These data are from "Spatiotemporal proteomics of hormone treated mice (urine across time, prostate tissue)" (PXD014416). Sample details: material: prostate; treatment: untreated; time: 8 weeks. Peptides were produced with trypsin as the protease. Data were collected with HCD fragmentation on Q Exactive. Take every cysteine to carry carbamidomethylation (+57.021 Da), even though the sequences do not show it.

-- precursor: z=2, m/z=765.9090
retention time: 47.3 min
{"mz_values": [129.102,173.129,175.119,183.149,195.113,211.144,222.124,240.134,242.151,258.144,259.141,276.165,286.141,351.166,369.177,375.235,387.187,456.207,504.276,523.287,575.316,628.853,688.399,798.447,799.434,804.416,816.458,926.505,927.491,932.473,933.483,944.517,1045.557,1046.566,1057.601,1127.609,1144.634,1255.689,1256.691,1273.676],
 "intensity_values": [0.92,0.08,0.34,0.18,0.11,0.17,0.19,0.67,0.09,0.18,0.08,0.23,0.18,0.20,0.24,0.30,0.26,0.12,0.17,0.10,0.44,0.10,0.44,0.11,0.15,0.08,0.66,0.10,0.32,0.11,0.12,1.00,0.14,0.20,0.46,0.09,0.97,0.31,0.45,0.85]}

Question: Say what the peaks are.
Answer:
mz,ion
175.119,y1
276.165,y2
375.235,y3
504.276,y4
575.316,y5
688.399,y6
816.458,y7
944.517,y8
1057.601,y9
1144.634,y10
1273.676,y11
258.144,b2
387.187,b3
259.141,y2-NH3
798.447,y7-H2O
799.434,y7-NH3
926.505,y8-H2O
927.491,y8-NH3
1127.609,y10-NH3
240.134,b2-H2O
369.177,b3-H2O
456.207,b4-H2O
242.151,internal LQ

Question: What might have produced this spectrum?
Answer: EKESLQQLAEVTR 99%

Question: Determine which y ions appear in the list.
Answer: y1, y2, y3, y4, y5, y6, y7, y8, y9, y10 and y11.

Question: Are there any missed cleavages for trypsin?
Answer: Count: 1. Location: after K2.

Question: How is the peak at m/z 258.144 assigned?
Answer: m/z 258.144 is b2: the first 2 residues (EK), charge 1+.